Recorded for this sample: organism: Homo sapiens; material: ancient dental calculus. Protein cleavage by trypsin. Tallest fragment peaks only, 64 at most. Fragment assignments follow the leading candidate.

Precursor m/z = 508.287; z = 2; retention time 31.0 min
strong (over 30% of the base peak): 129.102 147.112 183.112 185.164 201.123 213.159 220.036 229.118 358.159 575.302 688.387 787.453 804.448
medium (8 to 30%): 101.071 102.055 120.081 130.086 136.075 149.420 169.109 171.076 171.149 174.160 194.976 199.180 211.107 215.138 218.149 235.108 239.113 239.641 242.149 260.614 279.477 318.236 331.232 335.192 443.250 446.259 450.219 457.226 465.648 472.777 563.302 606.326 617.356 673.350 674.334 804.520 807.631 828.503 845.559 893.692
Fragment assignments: y1 +K 147.112, y2 +A 218.149, y3 +I 331.232, y4 +D 446.259, y5 +Q(+0.98) 575.302, y6 +L 688.387, y7 +V 787.453, b2 +EV 229.118, y1-H2O 129.102, y1-NH3 130.086, b2-H2O 211.107, a1 102.055, a2 201.123, int LQ(+0.98)D 358.159, int VLQ(+0.98)D 457.226
Best hit: EVVLQ(+0.98)DIAK
Chance of being right: 0.99
Also possible: none
Mods: deamidation on Q5; Elemental formula: C45H78N10O16; Calculated mass: 1014.5597 Da; Cleavages seen: 7 of 8; Residues the ladder does not order: E1-V2